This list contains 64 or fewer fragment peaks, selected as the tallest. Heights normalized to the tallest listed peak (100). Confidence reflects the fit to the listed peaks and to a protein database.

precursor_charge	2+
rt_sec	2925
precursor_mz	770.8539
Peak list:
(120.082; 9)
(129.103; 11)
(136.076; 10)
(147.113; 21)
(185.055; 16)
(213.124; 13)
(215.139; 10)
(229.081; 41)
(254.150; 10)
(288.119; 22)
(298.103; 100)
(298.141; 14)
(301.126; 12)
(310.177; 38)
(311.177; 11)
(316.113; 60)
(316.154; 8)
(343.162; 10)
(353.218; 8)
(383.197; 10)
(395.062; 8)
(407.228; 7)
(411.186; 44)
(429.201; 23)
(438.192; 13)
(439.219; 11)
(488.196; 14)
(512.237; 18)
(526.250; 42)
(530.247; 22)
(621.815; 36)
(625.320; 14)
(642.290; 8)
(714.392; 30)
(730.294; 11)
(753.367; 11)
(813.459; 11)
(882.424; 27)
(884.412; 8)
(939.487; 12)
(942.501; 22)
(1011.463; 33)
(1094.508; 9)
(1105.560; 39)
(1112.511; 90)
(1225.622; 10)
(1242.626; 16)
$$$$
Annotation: y1 +K (147.113); y2 +Y (310.177); y3 +E (439.219); y4 +S (526.250); y5 +V (625.320); y6 +Q (753.367); y7 +E (882.424); y8 +E (1011.463); y9 +T (1112.511); b2 +[Acetyl]-AD (229.081); b3 +S (316.113); b4 +L (429.201); b5 +T (530.247); y1-H2O (129.103); y9-H2O (1094.508); b3-H2O (298.103); b4-H2O (411.186); b5-H2O (512.237); a3 (288.119); int LT (215.139); int TEEQ (488.196); immonium Y (136.076)
Candidate: [Acetyl]-ADSLTEEQVSEYK
Probability correct: 99%
Modified residues: acetylation on the N-terminus
Formula: C65H101N15O28
Monoisotopic mass: 1539.6940 Da
Mass error: -0.5 ppm
Bond coverage: 11 of 12
Organism: Aspergillus oryzae

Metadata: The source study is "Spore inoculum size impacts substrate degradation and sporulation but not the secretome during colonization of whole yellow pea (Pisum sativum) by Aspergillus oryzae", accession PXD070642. Species in the dataset: Lathyrus oleraceus and Aspergillus oryzae RIB40. The digestion used trypsin. The instrument in this experiment was Orbitrap Exploris 480.